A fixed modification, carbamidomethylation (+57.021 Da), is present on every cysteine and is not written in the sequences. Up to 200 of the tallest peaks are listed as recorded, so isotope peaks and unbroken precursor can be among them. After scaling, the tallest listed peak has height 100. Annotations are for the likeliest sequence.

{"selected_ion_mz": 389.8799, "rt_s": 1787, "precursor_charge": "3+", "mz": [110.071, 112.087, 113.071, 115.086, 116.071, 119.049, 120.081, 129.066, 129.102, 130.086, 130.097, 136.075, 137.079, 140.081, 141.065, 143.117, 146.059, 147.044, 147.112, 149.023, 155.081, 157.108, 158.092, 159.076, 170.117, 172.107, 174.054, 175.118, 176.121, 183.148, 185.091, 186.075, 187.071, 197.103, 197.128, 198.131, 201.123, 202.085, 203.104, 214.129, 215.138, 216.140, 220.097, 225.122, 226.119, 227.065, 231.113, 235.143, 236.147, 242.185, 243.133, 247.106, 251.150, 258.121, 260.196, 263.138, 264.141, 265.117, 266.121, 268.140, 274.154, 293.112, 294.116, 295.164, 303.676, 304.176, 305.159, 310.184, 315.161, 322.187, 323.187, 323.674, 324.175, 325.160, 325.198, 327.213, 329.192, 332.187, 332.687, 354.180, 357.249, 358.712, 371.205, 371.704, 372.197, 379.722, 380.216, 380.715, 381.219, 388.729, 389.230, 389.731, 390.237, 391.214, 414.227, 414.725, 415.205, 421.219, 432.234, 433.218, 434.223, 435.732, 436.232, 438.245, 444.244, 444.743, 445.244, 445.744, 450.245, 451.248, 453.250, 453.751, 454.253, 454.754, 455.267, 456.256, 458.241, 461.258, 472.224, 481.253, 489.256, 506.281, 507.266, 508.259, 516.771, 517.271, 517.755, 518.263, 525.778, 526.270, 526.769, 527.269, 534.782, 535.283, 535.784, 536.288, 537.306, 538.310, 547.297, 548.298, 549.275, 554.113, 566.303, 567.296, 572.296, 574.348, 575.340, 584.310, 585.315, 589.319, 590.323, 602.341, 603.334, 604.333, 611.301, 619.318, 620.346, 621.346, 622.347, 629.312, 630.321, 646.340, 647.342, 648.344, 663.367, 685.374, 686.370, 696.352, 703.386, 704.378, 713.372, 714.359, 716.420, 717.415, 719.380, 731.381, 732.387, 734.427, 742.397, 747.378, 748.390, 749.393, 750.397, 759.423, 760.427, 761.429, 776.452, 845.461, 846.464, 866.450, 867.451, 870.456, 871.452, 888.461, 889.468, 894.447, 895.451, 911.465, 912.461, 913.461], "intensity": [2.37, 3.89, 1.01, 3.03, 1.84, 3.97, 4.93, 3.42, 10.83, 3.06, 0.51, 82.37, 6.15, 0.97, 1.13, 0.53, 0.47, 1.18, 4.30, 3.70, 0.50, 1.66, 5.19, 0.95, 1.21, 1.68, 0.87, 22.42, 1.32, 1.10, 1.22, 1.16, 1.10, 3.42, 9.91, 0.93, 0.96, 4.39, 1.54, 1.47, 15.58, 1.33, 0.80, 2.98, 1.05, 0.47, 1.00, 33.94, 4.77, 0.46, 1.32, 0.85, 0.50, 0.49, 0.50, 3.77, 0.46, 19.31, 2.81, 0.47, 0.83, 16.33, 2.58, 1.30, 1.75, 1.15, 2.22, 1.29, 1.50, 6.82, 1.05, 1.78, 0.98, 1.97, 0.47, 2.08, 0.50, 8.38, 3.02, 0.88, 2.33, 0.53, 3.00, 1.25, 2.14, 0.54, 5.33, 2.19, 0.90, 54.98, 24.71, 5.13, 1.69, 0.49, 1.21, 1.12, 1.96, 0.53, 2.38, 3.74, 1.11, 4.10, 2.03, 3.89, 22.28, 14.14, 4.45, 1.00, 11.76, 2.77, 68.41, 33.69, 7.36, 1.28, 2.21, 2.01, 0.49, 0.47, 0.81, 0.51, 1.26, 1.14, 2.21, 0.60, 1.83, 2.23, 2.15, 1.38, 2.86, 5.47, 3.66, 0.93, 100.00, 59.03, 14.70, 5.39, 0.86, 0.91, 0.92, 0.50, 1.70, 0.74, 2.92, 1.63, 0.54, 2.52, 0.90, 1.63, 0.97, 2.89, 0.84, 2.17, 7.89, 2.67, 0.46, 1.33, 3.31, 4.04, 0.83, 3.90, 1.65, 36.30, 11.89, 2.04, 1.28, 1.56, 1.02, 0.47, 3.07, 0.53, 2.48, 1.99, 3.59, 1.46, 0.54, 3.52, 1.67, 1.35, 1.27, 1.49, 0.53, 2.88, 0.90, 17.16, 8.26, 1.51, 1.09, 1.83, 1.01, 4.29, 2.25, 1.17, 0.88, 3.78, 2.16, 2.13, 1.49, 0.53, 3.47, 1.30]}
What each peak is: [(534.782, "y8^2"), (136.075, "imm(Y)"), (453.250, "y7^2"), (535.283, "y8^2 M+1"), (646.340, "y5-NH3"), (235.143, "a2"), (453.751, "y7^2 M+1"), (175.118, "y1"), (444.244, "y7-H2O^2"), (265.117, "internal-YE-CO"), (759.423, "y6-NH3"), (293.112, "internal-YE"), (215.138, "internal-EI-CO"), (535.784, "y8^2 M+2"), (444.743, "y7-H2O^2 M+1"), (647.342, "y5-NH3 M+1"), (450.245, "y3"), (332.187, "y5^2"), (760.427, "y6-NH3 M+1"), (454.253, "y7^2 M+2"), (322.187, "y2"), (137.079, "imm(Y) M+1"), (526.270, "y8-NH3^2"), (536.288, "y8^2 M+3"), (380.216, "y6-NH3^2"), (158.092, "y1-NH3"), (120.081, "imm(F)"), (236.147, "a2 M+1"), (445.244, "y7-H2O^2 M+2"), (112.087, "imm(R-NH3)"), (888.461, "y7-NH3"), (263.138, "b2"), (433.218, "y3-NH3"), (526.769, "y8-NH3^2 M+1"), (332.687, "y5^2 M+1"), (225.122, "internal-EI-H2O"), (589.319, "y4-NH3"), (525.778, "y8-H2O^2"), (266.121, "internal-YE-CO M+1"), (451.248, "y3 M+1"), (294.116, "internal-YE M+1"), (432.234, "y3-H2O"), (305.159, "y2-NH3"), (380.715, "y6-NH3^2 M+1"), (889.468, "y7-NH3 M+1"), (327.213, "internal-IGR"), (648.344, "y5-NH3 M+2"), (456.256, "internal-EIGR"), (323.674, "y5-NH3^2"), (303.676, "y4^2"), (157.108, "y1-H2O"), (761.429, "y6-NH3 M+2"), (214.129, "internal-GR"), (216.140, "internal-EI-CO M+1"), (243.133, "internal-EI"), (176.121, "y1 M+1"), (295.164, "y4-NH3^2"), (454.754, "y7^2 M+3"), (663.367, "y5"), (489.256, "internal-GRQF"), (304.176, "y2-H2O"), (434.223, "y3-NH3 M+1"), (776.452, "y6"), (323.187, "y2 M+1"), (445.744, "y7-H2O^2 M+3"), (324.175, "y5-NH3^2 M+1"), (527.269, "y8-NH3^2 M+2"), (381.219, "y6-NH3^2 M+2"), (590.323, "y4-NH3 M+1"), (264.141, "b2 M+1")]
Candidate: VYEIGRQFR
P(correct): 99%
Mods: none; Formula: C53H82N16O14; Theoretical neutral mass: 1166.6196 Da; Mass error: -1.5 ppm; Matched intensity: 70%; Species: Homo sapiens; Observed mass: 1166.618 Da; Residues the ladder does not order: none

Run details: The specimen is from Homo sapiens. The digest was prepared with trypsin. Fragmentation method: HCD.